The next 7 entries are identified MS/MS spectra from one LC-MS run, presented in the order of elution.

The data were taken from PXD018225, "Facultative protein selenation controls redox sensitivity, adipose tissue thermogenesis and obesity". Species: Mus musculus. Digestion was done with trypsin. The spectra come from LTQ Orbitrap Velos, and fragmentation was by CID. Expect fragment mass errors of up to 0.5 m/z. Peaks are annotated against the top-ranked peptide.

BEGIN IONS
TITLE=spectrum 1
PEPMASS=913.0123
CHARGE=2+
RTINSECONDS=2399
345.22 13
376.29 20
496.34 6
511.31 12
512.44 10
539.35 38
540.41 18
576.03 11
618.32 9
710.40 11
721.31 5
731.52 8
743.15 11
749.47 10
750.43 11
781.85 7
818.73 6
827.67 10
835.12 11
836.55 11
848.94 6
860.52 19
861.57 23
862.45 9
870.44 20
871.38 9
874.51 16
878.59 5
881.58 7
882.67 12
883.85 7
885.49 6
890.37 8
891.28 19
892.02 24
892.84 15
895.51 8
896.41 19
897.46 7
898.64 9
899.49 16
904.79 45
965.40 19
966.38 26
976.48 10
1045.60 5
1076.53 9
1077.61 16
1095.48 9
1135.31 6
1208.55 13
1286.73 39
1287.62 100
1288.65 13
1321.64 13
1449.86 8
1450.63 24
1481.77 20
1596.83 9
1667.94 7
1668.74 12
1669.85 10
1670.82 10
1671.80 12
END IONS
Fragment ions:
- 376.29: y1 +K[TMT6plex]
- 731.52: y4 +LLE
- 860.52: y5 +E
- 1286.73: y9
- 345.22: b1 +[TMT6plex]-D
- 539.35: b3 +GH
- 749.47: b5 +PI
- 965.40: b7 +TD
- 1449.86: b11
- 511.31: a3
- 721.31: a5
- 618.32: b4-H2O or y3
- 1076.53: y7 or b8-H2O
Candidate: [TMT6plex]-DGHPITDELLEK[TMT6plex]
Assignment confidence: very strong
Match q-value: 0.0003; From protein: Neurolysin, mitochondrial (Nln, Q91YP2)

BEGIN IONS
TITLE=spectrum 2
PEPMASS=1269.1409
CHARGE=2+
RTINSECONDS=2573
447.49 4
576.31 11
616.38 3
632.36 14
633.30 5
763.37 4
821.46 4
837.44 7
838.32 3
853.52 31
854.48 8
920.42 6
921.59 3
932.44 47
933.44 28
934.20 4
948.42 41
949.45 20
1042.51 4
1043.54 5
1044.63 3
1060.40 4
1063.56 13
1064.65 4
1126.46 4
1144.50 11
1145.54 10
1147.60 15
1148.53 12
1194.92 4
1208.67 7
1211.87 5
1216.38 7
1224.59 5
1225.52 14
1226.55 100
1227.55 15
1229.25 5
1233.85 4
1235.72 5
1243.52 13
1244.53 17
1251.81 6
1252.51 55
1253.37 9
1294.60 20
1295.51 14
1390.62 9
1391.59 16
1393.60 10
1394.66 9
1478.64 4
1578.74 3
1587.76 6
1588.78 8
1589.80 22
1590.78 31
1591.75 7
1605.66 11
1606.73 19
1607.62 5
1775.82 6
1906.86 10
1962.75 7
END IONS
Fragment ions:
- 576.31: y3 +EAK[TMT6plex]
- 932.44: y7
- 1060.40: y8 +Q
- 1147.60: y9 +S
- 1294.60: y10 +F
- 1393.60: y11 +V
- 1589.80: y13 +PV
- 632.36: b4
- 763.37: b5 +M
- 948.42: b7 +GQ
- 1144.50: b9 +PV
- 1243.52: b10 +V
- 1390.62: b11 +F
- 1605.66: b13 +SQ
- 1042.51: y8-H2O
- 1043.54: y8-NH3
- 1126.46: b9-H2O
- 1225.52: b10-H2O
- 1226.55: b10-NH3
- 1587.76: b13-H2O
- 1588.78: b13-NH3
- 920.42: a7
- 633.30: b4 iso1
- 933.44: y7 iso1
- 949.45: b7 iso1
- 1044.63: y8-NH3 iso1
- 1148.53: y9 iso1
- 1227.55: b10-NH3 iso1
- 1295.51: y10 iso1
- 1394.66: y11 iso1
Candidate: [TMT6plex]-EASDMGQPVVFSQPGSDEAK[TMT6plex]
Assignment confidence: very strong
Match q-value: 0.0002; From protein: Iron-sulfur cluster transfer protein NUBPL (Nubpl, Q9CWD8)

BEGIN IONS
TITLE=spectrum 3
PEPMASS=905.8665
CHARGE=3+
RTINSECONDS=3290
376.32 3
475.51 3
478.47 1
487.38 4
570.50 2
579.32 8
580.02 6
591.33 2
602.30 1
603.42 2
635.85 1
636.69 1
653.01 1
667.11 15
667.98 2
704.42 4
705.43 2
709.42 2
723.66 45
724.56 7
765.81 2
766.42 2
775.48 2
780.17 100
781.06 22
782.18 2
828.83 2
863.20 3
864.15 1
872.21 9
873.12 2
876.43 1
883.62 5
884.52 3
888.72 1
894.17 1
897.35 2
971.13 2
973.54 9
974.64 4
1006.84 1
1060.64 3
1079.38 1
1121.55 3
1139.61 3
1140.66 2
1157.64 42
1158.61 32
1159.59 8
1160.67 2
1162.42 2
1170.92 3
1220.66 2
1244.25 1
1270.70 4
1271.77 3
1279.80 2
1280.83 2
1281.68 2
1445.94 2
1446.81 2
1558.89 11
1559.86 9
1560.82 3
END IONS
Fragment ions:
- 376.32: y1 +K[TMT6plex]
- 603.42: y3 +QV
- 704.42: y4 +T
- 775.48: y5 +A
- 973.54: y7 +PT
- 487.38: y7²⁺
- 1060.64: y8 +S
- 1157.64: y9 +P
- 579.32: y9²⁺
- 1270.70: y10 +L
- 667.11: b8²⁺
- 723.66: b9²⁺ +L
- 1558.89: b10 +L
- 780.17: b10²⁺
- 872.21: b12²⁺ +PS
- 1170.92: b18²⁺
- 1139.61: y9-H2O
- 863.20: b12-H2O²⁺
- 705.43: y4 iso1
- 974.64: y7 iso1
- 1140.66: y9-H2O iso1
- 1271.77: y10 iso1
- 1559.86: b10 iso1
Candidate: [TMT6plex]-LGK[TMT6plex]ETSEELLPSPTATQVK[TMT6plex]
Assignment confidence: very strong
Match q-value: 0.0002; From protein: NADH dehydrogenase [ubiquinone] 1 alpha subcomplex assembly factor 2 (Ndufaf2, Q59J78)

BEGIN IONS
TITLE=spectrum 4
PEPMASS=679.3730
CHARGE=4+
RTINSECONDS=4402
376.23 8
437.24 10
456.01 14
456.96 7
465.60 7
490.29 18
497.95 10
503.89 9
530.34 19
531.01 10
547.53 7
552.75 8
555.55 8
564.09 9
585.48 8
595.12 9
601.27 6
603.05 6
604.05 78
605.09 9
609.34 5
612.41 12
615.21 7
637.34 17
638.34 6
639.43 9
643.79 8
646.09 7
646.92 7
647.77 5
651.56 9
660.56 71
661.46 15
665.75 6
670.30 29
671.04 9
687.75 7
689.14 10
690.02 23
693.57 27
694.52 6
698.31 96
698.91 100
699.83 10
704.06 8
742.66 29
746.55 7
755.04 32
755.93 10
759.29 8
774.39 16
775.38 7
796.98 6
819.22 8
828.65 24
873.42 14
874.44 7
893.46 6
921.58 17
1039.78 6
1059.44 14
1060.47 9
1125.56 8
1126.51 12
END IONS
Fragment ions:
- 376.23: y1 +K[TMT6plex]
- 490.29: y2 +N
- 637.34: y3 +F
- 612.41: y6²⁺ +NDK[TMT6plex]
- 698.31: y8²⁺ +GD
- 755.04: y9²⁺ +L
- 503.89: y9³⁺
- 828.65: y10²⁺ +F
- 893.46: y11²⁺ +E
- 921.58: y12²⁺ +G
- 774.39: b5
- 873.42: b6 +V
- 1059.44: b8 +GE
- 604.05: b9²⁺ +F
- 660.56: b10²⁺ +L
- 689.14: b11²⁺ +G
- 651.56: b10-H2O²⁺
- 638.34: y3 iso1
- 775.38: b5 iso1
- 874.44: b6 iso1
- 1060.47: b8 iso1
Candidate: [TMT6plex]-LDSTQVGEFLGDNDK[TMT6plex]FNK[TMT6plex]
Assignment confidence: very strong
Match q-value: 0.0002; From protein: Brefeldin A-inhibited guanine nucleotide-exchange protein 1 (Arfgef1, G3X9K3)

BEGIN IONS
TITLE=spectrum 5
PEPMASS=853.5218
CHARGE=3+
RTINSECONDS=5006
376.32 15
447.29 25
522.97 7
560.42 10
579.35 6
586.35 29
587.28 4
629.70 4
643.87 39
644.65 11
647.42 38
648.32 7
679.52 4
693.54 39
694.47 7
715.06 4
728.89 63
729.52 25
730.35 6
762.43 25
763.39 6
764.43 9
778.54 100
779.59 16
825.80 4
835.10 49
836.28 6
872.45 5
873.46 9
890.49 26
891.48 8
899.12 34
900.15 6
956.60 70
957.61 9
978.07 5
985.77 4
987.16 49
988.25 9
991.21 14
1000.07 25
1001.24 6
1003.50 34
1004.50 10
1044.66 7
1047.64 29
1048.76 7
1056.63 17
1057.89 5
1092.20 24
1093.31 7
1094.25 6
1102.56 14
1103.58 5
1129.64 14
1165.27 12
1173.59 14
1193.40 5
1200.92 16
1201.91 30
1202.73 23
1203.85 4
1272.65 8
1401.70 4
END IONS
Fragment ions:
- 376.32: y1 +K[TMT6plex]
- 447.29: y2 +A
- 560.42: y3 +I
- 647.42: y4 +S
- 762.43: y5 +D
- 890.49: y6 +Q
- 1003.50: y7 +L
- 1102.56: y8 +V
- 1173.59: y9 +A
- 1272.65: y10 +V
- 1401.70: y11 +E
- 987.16: y14²⁺ +TK[TMT6plex]L
- 1129.64: y17²⁺ +AVD
- 586.35: b4
- 522.97: b6²⁺ +TK[TMT6plex]
- 643.87: b8²⁺ +LE
- 693.54: b9²⁺ +V
- 728.89: b10²⁺ +A
- 778.54: b11²⁺ +V
- 835.10: b12²⁺ +L
- 899.12: b13²⁺ +Q
- 956.60: b14²⁺ +D
- 1000.07: b15²⁺ +S
- 1056.63: b16²⁺ +I
- 1092.20: b17²⁺ +A
- 872.45: y6-H2O
- 873.46: y6-NH3
- 978.07: y14-H2O²⁺
- 991.21: b15-H2O²⁺
- 1047.64: b16-H2O²⁺
- 648.32: y4 iso1
- 763.39: y5 iso1
- 891.48: y6 iso1
- 1004.50: y7 iso1
- 1103.58: y8 iso1
Candidate: [TMT6plex]-AAVDTK[TMT6plex]LEVAVLQDSIAK[TMT6plex]
Assignment confidence: very strong
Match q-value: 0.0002; From protein: Proline dehydrogenase 1, mitochondrial (Prodh, Q9WU79)

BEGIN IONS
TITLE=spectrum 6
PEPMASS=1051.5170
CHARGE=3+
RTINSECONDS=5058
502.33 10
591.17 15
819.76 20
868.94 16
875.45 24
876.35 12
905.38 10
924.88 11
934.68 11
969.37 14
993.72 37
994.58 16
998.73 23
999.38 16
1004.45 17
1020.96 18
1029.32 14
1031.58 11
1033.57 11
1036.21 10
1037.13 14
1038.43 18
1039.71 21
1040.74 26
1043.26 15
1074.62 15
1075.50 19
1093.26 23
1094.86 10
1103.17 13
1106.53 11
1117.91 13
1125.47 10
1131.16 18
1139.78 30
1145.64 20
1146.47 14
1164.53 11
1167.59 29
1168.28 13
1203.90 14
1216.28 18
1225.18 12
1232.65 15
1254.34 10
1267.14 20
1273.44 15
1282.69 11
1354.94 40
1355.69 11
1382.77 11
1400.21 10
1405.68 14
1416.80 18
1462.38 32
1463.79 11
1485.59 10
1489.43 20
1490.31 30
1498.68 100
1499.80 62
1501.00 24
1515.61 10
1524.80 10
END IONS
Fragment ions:
- 591.17: y4
- 875.45: y8
- 1038.43: y9 +Y
- 1167.59: y10 +E
- 1524.80: y11 +K[TMT6plex]
- 819.76: y12²⁺ +L
- 868.94: y13²⁺ +V
- 969.37: y15²⁺ +AE
- 1004.45: y16²⁺ +A
- 1282.69: y20²⁺
- 1354.94: y22²⁺ +GS
- 502.33: b3 +[TMT6plex]-NTG
- 1074.62: b7
- 1145.64: b8 +A
- 1416.80: b11 +AAE
- 1515.61: b12 +V
- 993.72: b14²⁺ +LK[TMT6plex]
- 1139.78: b16²⁺ +EY
- 1168.28: b17²⁺ +G
- 1203.90: b18²⁺ +A
- 876.35: y8 iso1
- 1146.47: b8 iso1
Candidate: [TMT6plex]-NTGSC[Nethylmaleimide]QEAAAEVLK[TMT6plex]EYGAGVC[Nethylmaleimide]STR
Assignment confidence: strong
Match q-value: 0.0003; From protein: Serine palmitoyltransferase 2 (Sptlc2, P97363)

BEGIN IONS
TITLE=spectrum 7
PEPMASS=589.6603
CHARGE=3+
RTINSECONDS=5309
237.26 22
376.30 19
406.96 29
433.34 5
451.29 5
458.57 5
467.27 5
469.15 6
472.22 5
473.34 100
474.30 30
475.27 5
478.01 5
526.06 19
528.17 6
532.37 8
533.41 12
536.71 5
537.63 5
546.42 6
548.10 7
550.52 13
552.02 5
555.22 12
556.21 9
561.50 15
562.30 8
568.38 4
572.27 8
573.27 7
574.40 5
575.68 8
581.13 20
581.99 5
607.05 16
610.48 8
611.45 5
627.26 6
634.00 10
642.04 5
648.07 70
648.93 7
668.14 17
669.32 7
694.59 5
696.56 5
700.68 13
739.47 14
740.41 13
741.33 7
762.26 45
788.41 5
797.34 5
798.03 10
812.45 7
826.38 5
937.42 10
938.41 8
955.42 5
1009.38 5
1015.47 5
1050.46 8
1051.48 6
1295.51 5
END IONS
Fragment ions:
- 376.30: y1 +K[TMT6plex]
- 473.34: y2 +P
- 237.26: y2²⁺
- 812.45: y5 +PEI
- 406.96: y5²⁺
- 550.52: y8²⁺ +ASE
- 607.05: y9²⁺ +L
- 762.26: y12²⁺ +PNV
- 555.22: b5
- 668.14: b6 +L
- 739.47: b7 +A
- 826.38: b8 +S
- 955.42: b9 +E
- 648.07: b12²⁺ +PEI
- 696.56: b13²⁺ +P
- 568.38: y3-H2O
- 937.42: b9-H2O
- 474.30: y2 iso1
- 669.32: b6 iso1
Candidate: [Acetyl]-MAPNVLASEPEIPK[TMT6plex]
Assignment confidence: very strong
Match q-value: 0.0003; From protein: Adenylate kinase 2, mitochondrial (Ak2, Q9WTP6)